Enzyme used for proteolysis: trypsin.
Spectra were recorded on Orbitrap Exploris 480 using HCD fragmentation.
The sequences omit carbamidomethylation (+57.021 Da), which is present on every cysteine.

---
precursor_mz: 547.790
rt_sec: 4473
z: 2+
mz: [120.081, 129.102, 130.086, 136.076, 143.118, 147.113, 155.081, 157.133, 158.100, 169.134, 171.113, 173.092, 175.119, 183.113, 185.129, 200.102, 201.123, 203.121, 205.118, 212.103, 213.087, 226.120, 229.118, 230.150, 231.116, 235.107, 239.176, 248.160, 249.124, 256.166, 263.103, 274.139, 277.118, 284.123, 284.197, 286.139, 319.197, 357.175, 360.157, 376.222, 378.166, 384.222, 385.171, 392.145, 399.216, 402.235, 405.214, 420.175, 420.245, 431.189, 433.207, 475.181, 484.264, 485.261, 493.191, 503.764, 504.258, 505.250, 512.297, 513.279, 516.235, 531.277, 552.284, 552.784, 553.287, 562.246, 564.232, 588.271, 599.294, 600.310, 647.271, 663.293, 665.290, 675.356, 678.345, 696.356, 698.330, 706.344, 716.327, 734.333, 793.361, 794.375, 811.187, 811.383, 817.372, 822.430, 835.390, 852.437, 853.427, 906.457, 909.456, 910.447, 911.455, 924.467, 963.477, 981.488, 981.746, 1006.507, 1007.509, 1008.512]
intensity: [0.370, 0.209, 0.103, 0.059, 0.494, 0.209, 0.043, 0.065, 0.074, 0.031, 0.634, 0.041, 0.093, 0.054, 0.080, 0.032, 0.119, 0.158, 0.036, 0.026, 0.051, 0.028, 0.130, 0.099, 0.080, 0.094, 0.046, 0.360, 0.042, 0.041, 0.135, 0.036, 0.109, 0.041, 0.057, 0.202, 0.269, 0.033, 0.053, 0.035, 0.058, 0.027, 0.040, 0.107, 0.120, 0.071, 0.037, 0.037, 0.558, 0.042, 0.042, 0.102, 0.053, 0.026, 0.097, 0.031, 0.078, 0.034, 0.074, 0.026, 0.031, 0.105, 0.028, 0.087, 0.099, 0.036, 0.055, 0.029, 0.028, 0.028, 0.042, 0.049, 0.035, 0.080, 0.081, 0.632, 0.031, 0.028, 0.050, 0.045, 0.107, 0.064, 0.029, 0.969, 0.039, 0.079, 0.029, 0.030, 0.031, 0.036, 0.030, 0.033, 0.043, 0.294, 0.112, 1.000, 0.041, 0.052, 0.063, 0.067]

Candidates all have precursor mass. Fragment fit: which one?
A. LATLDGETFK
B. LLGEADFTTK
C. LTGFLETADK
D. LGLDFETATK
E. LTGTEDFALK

D fits best.

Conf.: confident
What each peak is: [(147.113, "y1"), (248.160, "y2"), (319.197, "y3"), (420.245, "y4"), (696.356, "y6"), (811.383, "y7"), (924.467, "y8"), (981.488, "y9"), (171.113, "b2"), (284.197, "b3"), (129.102, "y1-H2O"), (130.086, "y1-NH3"), (230.150, "y2-H2O"), (402.235, "y4-H2O"), (531.277, "y5-H2O"), (678.345, "y6-H2O"), (906.457, "y8-H2O"), (963.477, "y9-H2O"), (143.118, "a2"), (155.081, "int. TA-H2O"), (173.092, "int. TA"), (201.123, "int. LD-CO"), (229.118, "int. LD"), (235.107, "int. DF-CO"), (249.124, "int. FE-CO"), (263.103, "int. DF"), (274.139, "int. TAT"), (277.118, "int. FE"), (286.139, "int. GLD"), (360.157, "int. FET-H2O"), (378.166, "int. FET"), (392.145, "int. DFE"), (433.207, "int. GLDF"), (493.191, "int. DFET"), (120.081, "Imm-F")]
Probable co-eluting peptide: MVVGFPPGGPVDTHAR, 3+, precursor 546.28. Ions: y1 175.119, b2 231.116, y4 484.264, y8 852.437, y9 909.456, y10 1006.507